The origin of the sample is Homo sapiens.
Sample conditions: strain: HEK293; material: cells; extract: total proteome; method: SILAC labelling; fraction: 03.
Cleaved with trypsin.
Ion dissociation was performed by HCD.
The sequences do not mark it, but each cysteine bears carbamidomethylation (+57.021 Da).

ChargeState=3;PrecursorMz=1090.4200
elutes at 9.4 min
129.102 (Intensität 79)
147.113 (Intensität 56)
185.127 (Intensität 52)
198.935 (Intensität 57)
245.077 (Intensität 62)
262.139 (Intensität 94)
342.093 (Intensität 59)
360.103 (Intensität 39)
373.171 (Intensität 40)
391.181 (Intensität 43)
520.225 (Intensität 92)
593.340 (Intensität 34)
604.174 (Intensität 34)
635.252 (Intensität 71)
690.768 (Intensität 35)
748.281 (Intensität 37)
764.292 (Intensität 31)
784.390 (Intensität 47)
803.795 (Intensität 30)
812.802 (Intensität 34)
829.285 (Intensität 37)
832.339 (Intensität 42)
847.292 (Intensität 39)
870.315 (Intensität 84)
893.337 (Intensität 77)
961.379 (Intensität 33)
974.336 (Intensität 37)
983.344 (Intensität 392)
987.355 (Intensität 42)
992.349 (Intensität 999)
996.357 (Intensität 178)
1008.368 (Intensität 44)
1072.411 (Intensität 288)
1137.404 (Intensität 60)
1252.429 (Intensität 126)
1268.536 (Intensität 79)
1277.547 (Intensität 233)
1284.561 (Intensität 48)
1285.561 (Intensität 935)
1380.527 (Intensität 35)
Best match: (+42.01)-RKEEEEAEDKEDDEDKDEDEEDEEDK [fairly confident]
Modified residues: acetylation on the N-terminus | Theoretical neutral mass: 3268.2659 Da | Precursor mass error: -8.5 ppm | Intensity explained: 54% | Backbone bonds with an ion: 15 of 25 | From protein: Calreticulin (CALR, P27797) | Position in protein: 376-401 | Order taken from the database: R1-K10, E11-D12
Interpreted peaks:
147.113 → y1
262.139 → y2
391.181 → y3
520.225 → y4
635.252 → y5
764.292 → y6
893.337 → y7
1008.368 → y8
1137.404 → y9
1252.429 → y10
1380.527 → y11
690.768 → y11++
748.281 → y12++
812.802 → y13++
870.315 → y14++
992.349 → y16++
129.102 → y1-H2O
373.171 → y3-H2O
803.795 → y13-H2O++
983.344 → y16-H2O++
245.077 → int(ED)
342.093 → int(EDD-H2O)
360.103 → int(EDD)